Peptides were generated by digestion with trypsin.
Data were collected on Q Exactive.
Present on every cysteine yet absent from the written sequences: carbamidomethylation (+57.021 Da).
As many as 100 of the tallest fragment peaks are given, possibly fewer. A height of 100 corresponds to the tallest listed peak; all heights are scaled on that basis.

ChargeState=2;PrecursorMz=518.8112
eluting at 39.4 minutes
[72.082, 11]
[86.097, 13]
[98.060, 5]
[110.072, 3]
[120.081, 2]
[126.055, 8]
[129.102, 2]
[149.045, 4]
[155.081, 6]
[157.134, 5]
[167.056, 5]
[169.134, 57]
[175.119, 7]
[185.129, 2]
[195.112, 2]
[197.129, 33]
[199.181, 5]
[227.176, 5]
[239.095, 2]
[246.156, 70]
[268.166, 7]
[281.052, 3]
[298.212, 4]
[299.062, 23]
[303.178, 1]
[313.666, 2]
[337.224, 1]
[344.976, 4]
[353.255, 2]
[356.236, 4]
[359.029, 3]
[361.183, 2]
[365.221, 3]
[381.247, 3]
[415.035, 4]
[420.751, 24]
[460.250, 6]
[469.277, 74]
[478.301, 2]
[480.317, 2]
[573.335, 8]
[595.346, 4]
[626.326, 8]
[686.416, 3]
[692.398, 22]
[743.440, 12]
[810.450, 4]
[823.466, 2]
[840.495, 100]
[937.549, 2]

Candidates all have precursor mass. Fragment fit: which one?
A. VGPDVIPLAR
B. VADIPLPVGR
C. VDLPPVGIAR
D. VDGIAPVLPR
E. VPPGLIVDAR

Answer: E
b and y ions matched in the spectrum: 4 for A, 3 for B, 4 for C, 3 for D and 12 for E.

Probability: 0.99
Identified fragments:
175.119  y1+
246.156  y2+
361.183  y3+
460.250  y4+
573.335  y5+
686.416  y6+
743.440  y7+
840.495  y8+
420.751  y8++
937.549  y9+
469.277  y9++
197.129  b2+
823.466  y8-NH3+
169.134  a2+
155.081  internal PG
195.112  internal PP
199.181  internal LI-CO
227.176  internal LI
268.166  internal PGL
365.221  internal PPGL
381.247  internal PGLI
478.301  internal PPGLI
480.317  internal PGLIV
595.346  internal PGLIVD
72.082  Imm-V
86.097  Imm-L/I